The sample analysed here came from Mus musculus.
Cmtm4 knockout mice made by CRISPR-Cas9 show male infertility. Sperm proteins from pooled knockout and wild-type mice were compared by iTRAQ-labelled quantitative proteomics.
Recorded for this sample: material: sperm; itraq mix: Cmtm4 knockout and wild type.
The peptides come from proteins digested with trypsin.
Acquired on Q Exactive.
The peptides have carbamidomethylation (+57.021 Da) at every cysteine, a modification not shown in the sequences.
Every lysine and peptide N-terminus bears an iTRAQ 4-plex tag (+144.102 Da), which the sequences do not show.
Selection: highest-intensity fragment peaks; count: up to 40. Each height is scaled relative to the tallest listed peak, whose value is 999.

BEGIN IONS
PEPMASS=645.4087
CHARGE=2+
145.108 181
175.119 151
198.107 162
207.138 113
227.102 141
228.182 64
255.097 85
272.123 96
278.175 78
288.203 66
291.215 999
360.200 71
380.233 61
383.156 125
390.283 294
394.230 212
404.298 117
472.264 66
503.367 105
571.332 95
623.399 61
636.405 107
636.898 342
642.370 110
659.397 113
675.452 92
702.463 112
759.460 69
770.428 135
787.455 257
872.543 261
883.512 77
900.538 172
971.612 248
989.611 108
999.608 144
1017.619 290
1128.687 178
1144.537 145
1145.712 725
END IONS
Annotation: 291.215 y1 +K | 390.283 y2 +V | 503.367 y3 +L | 702.463 y5 +AQ | 989.611 y8 +STV | 659.397 b5 | 787.455 b6 +Q | 394.230 b6^2 | 900.538 b7 +L | 999.608 b8 +V | 472.264 b3-NH3 | 571.332 b4-NH3 | 642.370 b5-NH3 | 770.428 b6-NH3 | 883.512 b7-NH3 | 759.460 a6 | 872.543 a7 | 971.612 a8 | 636.405 prec-H2O^2 | 636.898 prec-NH3^2 | 145.108 cleaved tag
Candidate sequences:
- RSTVAQLVK: 99%
PTMs: only the fixed ones
Formula: C51[13C]6H104N16[15N]2O15
Share of listed intensity explained: 60%
Bond coverage: 6 of 8
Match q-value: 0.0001
Organism: Mus musculus
Measured neutral mass: 1288.803 Da
Order taken from the database: S2-V4